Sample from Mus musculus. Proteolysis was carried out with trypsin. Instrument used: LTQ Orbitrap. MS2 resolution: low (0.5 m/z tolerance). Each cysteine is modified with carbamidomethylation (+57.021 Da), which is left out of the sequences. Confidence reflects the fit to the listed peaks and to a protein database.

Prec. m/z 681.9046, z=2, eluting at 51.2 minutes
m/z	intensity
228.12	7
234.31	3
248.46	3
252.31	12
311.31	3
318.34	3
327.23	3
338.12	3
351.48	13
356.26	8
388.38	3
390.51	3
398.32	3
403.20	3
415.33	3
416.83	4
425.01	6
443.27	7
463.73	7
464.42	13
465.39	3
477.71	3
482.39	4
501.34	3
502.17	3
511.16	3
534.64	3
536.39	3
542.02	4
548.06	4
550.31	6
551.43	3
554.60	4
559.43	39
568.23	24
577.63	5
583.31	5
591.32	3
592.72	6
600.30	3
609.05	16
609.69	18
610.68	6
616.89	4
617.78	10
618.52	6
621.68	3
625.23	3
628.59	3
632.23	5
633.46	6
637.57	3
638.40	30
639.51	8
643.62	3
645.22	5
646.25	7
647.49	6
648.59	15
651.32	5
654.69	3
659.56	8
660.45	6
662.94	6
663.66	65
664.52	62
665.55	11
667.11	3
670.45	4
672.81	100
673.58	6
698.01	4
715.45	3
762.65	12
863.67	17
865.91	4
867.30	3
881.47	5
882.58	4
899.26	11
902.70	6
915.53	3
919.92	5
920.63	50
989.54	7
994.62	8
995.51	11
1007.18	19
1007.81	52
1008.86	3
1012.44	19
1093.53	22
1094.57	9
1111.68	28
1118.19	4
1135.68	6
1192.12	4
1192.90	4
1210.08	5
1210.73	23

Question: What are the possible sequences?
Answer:
  AGVQSGTNALLVVK[Label:13C(6)] (99%)

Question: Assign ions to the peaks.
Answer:
mz,ion
228.12,b3+
252.31,y2+
351.48,y3+
356.26,b4+
415.33,a5+
443.27,b5+
464.42,y4+
465.39,y4+ M+1
482.39,b6-H2O+
559.43,y5-H2O+
577.63,y5+
583.31,b7-H2O+
609.05,y12-H2O++
648.59,y6+
672.81,p-H2O++
715.45,b8+
762.65,y7+
863.67,y8+
881.47,b10-H2O+
902.70,y9-H2O+
920.63,y9+
994.62,b11-H2O+
995.51,b11-NH3+
1007.81,y10+
1008.86,y10+ M+1
1012.44,b11+
1093.53,b12-H2O+
1094.57,b12-H2O+ M+1
1111.68,b12+
1135.68,y11+
1210.73,b13+

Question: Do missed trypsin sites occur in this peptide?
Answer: None present.